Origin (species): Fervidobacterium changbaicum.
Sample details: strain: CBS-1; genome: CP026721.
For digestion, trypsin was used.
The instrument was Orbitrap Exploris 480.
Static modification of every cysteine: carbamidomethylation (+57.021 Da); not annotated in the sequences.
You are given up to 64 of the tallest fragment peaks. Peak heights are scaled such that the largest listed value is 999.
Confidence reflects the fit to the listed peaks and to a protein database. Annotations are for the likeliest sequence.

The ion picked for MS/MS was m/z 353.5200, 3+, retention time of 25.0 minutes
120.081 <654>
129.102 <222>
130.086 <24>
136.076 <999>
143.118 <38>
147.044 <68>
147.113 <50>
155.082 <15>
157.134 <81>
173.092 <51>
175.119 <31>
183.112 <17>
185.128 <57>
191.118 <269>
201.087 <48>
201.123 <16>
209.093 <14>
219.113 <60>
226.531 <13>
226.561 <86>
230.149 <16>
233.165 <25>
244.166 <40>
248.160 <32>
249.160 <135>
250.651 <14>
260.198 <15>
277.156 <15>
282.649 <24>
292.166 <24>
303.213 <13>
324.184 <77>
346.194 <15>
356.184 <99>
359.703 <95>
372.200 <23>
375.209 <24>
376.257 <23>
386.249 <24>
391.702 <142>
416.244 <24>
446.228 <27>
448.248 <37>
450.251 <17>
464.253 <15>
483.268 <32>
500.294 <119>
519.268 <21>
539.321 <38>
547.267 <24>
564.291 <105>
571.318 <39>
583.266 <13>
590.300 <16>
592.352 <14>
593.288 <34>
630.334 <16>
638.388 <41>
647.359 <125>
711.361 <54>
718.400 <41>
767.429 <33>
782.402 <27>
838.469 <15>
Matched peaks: 120.081 (imm. F) | 129.102 (y1-H2O) | 130.086 (y1-NH3) | 136.076 (imm. Y) | 147.113 (y1) | 157.134 (int. LA-CO) | 185.128 (int. LA) | 191.118 (int. AF-CO) | 219.113 (int. AF) | 249.160 (a2) | 250.651 (y4-CH4SO 2+) | 277.156 (b2) | 282.649 (y4 2+) | 303.213 (y2) | 324.184 (y5-CH4SO 2+) | 356.184 (y5 2+) | 359.703 (y6-CH4SO 2+) | 386.249 (y3-CH4SO) | 391.702 (y6 2+) | 416.244 (y7-CH4SO 2+) | 448.248 (y7 2+) | 450.251 (y3) | 500.294 (y4-CH4SO) | 547.267 (y4-NH3) | 564.291 (y4) | 647.359 (y5-CH4SO) | 711.361 (y5) | 718.400 (y6-CH4SO) | 782.402 (y6)
Best candidate: YLAFNM(ox)RK 0.99
Chemical formula: C48H75N13O12S | Bonds covered: 7 of 7 | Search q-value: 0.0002 | Observed mass: 1057.538 Da | Residues the ladder does not order: none